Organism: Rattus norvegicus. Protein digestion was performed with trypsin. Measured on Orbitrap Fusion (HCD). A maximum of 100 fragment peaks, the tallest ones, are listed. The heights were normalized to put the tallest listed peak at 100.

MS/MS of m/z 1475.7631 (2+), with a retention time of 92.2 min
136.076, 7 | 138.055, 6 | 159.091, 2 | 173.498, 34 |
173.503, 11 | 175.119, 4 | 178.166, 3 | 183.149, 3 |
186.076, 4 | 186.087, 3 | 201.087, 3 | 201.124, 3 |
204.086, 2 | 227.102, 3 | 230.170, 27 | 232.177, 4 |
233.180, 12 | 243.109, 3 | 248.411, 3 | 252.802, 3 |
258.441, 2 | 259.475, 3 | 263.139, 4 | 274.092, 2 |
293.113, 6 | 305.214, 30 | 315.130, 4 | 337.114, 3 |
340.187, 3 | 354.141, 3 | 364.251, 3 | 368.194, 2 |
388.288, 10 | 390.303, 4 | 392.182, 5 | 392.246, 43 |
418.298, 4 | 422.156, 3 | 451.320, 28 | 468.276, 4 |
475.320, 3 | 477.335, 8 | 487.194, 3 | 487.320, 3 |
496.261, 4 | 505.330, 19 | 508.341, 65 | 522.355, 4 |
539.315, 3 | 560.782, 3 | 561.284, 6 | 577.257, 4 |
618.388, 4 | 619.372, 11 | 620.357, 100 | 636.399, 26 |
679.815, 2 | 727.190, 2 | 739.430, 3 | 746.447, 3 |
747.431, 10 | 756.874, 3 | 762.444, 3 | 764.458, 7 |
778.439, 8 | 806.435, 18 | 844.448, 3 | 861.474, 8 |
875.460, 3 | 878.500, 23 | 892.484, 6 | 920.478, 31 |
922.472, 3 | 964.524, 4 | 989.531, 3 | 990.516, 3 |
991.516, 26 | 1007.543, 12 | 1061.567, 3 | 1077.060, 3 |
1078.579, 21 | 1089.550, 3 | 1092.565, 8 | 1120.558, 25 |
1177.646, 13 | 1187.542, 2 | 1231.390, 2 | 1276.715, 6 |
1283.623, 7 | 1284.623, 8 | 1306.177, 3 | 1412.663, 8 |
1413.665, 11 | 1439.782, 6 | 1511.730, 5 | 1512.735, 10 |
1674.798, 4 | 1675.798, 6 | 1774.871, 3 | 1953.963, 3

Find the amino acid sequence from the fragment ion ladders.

Converting the precursor at m/z 1475.7631 (2+) to neutral mass gives 2949.512 Da.

From a start of water plus a proton (19.018), the y ions read from the C-terminal end:
y1 451.320: +432.302 = K(+304.21)
y2 508.341: +57.021 = G
y3 636.399: +128.058 = Q
y4 764.458: +128.059 = Q
y5 878.500: +114.042 = N
y6 1007.543: +129.043 = E
y7 1078.579: +71.036 = A
y8 1177.646: +99.067 = V
y9 1276.715: +99.069 = V
y10 1439.782: +163.067 = Y
From: last y ion; to: whole peptide (MH+); difference: 1510.74 = residues left unassigned

We read the b series from the N-terminus, starting from a proton (1.007):
b1 392.246: +391.239 = S with the terminal +304.21
b2 505.330: +113.084 = L/I
b3 620.357: +115.027 = D
b4 806.435: +186.078 = W
b5 920.478: +114.043 = N
b6 991.516: +71.038 = A
b7 1120.558: +129.042 = E
b8 1283.623: +163.065 = Y
b9 1412.663: +129.040 = E
b10 1511.730: +99.067 = V
b11 1674.798: +163.068 = Y

The matched sequence, (tmtpro)-SLDWNAEYEVYVVAENQQGK(tmtpro), has a theoretical mass of 2949.501 Da. The mass differences alone cannot distinguish L from I.

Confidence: 99%
Peak identities: 136.08 (immonium Y) | 159.09 (immonium W) | 186.09 (int(NA)) | 201.09 (int(AE)) | 243.11 (int(NQ)) | 263.14 (int(VY)) | 293.11 (int(EY)) | 305.21 (intact tag) | 315.13 (int(NAE)) | 364.25 (a1) | 392.18 (int(YEV)) | 392.25 (b1) | 422.16 (int(EYE)) | 451.32 (y1) | 477.34 (a2) | 487.19 (int(DWNA)) | 487.32 (b2-H2O) | 505.33 (b2) | 508.34 (y2) | 618.39 (y3-H2O) | 619.37 (y3-NH3) | 620.36 (b3) | 636.40 (y3) | 746.45 (y4-H2O) | 747.43 (y4-NH3) | 764.46 (y4) | 778.44 (a4) | 806.44 (b4) | 861.47 (y5-NH3) | 878.50 (y5) | 892.48 (a5) | 920.48 (b5) | 989.53 (y6-H2O) | 990.52 (y6-NH3) | 991.52 (b6) | 1007.54 (y6) | 1078.58 (y7) | 1092.57 (a7) | 1120.56 (b7) | 1177.65 (y8) | 1276.72 (y9) | 1283.62 (b8) | 1284.62 (b8 iso1) | 1412.66 (b9) | 1413.67 (b9 iso1) | 1439.78 (y10) | 1511.73 (b10) | 1674.80 (b11) | 1675.80 (b11 iso1)